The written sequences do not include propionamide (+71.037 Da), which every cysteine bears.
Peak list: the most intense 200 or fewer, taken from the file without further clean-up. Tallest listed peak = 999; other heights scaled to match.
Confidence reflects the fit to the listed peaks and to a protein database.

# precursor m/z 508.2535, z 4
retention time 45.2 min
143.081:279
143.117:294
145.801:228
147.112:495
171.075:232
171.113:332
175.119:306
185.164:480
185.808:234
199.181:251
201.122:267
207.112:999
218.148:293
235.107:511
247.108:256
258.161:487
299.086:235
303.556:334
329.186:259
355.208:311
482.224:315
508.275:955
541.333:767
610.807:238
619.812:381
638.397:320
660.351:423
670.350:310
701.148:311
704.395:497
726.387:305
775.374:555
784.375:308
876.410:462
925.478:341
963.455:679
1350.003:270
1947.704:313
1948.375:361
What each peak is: {"147.112": "y1 +K", "218.148": "y2 +A", "355.208": "y3 +H", "660.351": "y6 +SAF", "775.374": "y7 +D", "876.410": "y8 +T", "963.455": "y9 +S", "482.224": "y9++", "541.333": "b5", "704.395": "b6 +Y", "201.122": "y2-NH3", "619.812": "b11-NH3++"}
Peptide: KVAIEYESFSTDSAFHAK (99%)
Molecular formula: C92H136N22O30; Calculated monoisotopic mass: 2028.9793 Da; Explained intensity: 36%; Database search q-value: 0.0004; Residues whose order the peaks leave open: K1-E5, E7-F9, S13-F15

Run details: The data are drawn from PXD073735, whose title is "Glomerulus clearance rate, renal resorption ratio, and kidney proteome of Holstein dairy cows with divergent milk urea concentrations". The sample was sourced from Bos taurus. Experimental condition: strain: German Holstein; material: kidney cortex and medulla; medium: total mixed ration, 15% crude protein. Digestion was done with trypsin. Mass spectrometer: Q Exactive HF.